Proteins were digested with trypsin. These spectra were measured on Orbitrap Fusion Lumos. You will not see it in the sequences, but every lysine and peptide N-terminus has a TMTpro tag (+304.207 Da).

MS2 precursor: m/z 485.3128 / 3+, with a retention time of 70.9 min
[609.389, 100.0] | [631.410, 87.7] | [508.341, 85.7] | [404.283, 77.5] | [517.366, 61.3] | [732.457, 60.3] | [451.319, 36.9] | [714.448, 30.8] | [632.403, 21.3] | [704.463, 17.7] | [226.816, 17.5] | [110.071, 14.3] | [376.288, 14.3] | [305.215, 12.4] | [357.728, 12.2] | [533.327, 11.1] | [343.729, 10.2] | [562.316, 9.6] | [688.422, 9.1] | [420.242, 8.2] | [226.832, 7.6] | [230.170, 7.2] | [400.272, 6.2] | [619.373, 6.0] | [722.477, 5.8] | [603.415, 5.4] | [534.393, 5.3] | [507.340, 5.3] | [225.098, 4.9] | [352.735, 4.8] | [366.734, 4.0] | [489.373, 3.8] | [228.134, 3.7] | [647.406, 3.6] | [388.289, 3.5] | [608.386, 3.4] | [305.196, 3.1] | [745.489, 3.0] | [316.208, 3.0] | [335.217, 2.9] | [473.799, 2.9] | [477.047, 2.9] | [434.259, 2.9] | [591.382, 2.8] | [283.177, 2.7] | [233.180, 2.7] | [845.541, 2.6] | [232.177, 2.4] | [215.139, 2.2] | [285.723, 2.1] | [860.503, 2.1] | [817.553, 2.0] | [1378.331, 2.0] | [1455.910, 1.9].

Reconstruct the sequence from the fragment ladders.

Given a precursor m/z of 485.3128 and a charge of 3+, the neutral mass equals 1452.917 Da.

We read the y series from the C-terminus, starting from water plus a proton (19.018):
y1 451.319: +432.301 = K(+304.21)
y2 508.341: +57.022 = G
y3 609.389: +101.048 = T
y4 722.477: +113.088 = L/I
From the final y ion to the full peptide (MH+): 731.45 = a gap (residues unknown)

The b-ion series, read from the N-terminus, with a start of 1.007 (one proton):
b1 404.283: +403.276 = V with the terminal +304.21
b2 517.366: +113.083 = L/I
b3 631.410: +114.044 = N
b4 732.457: +101.047 = T
b5 845.541: +113.084 = L/I
End of the b ladder to MH+ - H2O: 590.37 = a gap (residues unknown)

The matched peptide is VLNTLTGK, calculated mass 1452.916 Da. The masses do not tell L from I, so that choice is not read from the ladders.

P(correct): 0.99
Fragment ions: 215.139 -> internal-TL; 228.134 -> internal-LN; 305.196 -> y3(2+); 305.215 -> tag ion; 352.735 -> y4-18(2+); 376.288 -> a1; 404.283 -> b1; 451.319 -> y1; 489.373 -> a2; 508.341 -> y2; 517.366 -> b2; 591.382 -> y3-18; 603.415 -> a3; 609.389 -> y3; 631.410 -> b3; 704.463 -> y4-18; 714.448 -> b4-18; 722.477 -> y4; 732.457 -> b4; 845.541 -> b5